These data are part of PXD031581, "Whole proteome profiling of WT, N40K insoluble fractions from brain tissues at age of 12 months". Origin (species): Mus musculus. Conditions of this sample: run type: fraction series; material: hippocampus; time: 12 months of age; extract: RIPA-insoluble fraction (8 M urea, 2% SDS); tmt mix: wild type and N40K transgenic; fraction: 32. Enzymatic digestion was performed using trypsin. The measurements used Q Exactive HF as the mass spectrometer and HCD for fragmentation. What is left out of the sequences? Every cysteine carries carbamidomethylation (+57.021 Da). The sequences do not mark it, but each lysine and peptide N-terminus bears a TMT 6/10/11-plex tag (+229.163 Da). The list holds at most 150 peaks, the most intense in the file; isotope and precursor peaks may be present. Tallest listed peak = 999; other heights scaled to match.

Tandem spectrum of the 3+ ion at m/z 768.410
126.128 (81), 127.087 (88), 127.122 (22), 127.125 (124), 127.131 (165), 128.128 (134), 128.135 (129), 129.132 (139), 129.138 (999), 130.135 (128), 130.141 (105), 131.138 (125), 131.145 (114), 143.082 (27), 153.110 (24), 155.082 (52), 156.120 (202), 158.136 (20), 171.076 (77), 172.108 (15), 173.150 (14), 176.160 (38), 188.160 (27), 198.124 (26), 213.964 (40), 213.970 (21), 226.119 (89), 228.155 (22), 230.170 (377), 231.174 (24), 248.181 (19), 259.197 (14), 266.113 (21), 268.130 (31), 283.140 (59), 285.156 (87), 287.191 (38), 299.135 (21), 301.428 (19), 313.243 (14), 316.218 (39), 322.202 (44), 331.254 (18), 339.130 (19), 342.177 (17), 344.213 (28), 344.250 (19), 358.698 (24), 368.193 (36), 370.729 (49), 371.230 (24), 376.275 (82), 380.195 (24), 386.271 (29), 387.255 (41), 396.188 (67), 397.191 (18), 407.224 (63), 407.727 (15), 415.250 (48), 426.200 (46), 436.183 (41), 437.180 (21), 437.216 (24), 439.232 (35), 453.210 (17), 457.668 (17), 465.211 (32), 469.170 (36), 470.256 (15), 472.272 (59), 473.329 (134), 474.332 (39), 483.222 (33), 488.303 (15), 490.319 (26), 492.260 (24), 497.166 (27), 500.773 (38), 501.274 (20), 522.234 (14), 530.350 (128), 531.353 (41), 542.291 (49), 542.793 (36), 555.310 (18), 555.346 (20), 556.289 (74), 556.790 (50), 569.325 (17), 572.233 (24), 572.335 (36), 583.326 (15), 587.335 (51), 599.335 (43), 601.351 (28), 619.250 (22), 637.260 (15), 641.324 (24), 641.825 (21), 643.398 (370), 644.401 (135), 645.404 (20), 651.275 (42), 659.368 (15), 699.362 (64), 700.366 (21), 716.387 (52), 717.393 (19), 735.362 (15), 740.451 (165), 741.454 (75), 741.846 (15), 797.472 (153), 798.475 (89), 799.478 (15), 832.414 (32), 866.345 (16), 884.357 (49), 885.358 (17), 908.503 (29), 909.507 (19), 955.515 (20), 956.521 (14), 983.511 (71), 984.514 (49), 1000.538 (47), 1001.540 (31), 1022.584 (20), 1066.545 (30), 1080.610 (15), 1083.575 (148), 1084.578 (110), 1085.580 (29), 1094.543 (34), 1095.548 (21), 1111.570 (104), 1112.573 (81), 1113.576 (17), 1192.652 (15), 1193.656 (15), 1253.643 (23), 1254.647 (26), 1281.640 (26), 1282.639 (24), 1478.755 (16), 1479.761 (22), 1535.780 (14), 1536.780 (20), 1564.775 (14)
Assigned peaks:
* 376.275 = y1 +K
* 473.329 = y2 +P
* 530.350 = y3 +G
* 643.398 = y4 +P[Oxidation]
* 322.202 = y4(2+)
* 740.451 = y5 +P
* 370.729 = y5(2+)
* 797.472 = y6 +G
* 1022.584 = y8 +PQ
* 1192.652 = y10 +P[Oxidation]G
* 386.271 = b1 +R
* 572.335 = b3 +GE
* 659.368 = b4 +S
* 716.387 = b5 +G
* 358.698 = b5(2+)
* 407.224 = b6(2+) +P
* 983.511 = b8 +P[Oxidation]G
* 492.260 = b8(2+)
* 1111.570 = b9 +Q
* 556.289 = b9(2+)
* 1281.640 = b11 +P[Oxidation]G
* 641.324 = b11(2+)
* 908.503 = y7-NH3
* 555.310 = b3-NH3
* 699.362 = b5-NH3
* 1094.543 = b9-NH3
* 955.515 = a8
* 1083.575 = a9
* 1253.643 = a11
* 268.130 = int(GPP[Oxidation])
* 283.140 = int(GPQ)
* 299.135 = int(P[Oxidation]GQ)
* 380.195 = int(PQGP)
* 396.188 = int(PP[Oxidation]GQ)
* 453.210 = int(P[Oxidation]GPQG)
* 230.170 = intact tag
* 126.128 = tag reporter
* 127.122 = tag reporter
* 127.125 = tag reporter
* 127.131 = tag reporter
* 128.128 = tag reporter
* 128.135 = tag reporter
* 129.132 = tag reporter
* 129.138 = tag reporter
* 130.135 = tag reporter
* 130.141 = tag reporter
* 131.138 = tag reporter
* 131.145 = tag reporter
* 231.174 = intact tag iso1
* 371.230 = y5(2+) iso1
* 397.191 = int(PP[Oxidation]GQ) iso1
* 407.727 = b6(2+) iso1
* 474.332 = y2 iso1
* 531.353 = y3 iso1
* 556.790 = b9(2+) iso1
* 641.825 = b11(2+) iso1
* 644.401 = y4 iso1
* 645.404 = y4 iso2
* 700.366 = b5-NH3 iso1
* 717.393 = b5 iso1
* 741.454 = y5 iso1
* 798.475 = y6 iso1
* 799.478 = y6 iso2
* 909.507 = y7-NH3 iso1
* 956.521 = a8 iso1
* 984.514 = b8 iso1
* 1084.578 = a9 iso1
* 1085.580 = a9 iso2
* 1095.548 = b9-NH3 iso1
* 1112.573 = b9 iso1
* 1113.576 = b9 iso2
* 1193.656 = y10 iso1
* 1254.647 = a11 iso1
* 1282.639 = b11 iso1
Putative IDs: {"RGESGPP[Oxidation]GQP[Oxidation]GPQGPP[Oxidation]GPK": 0.75}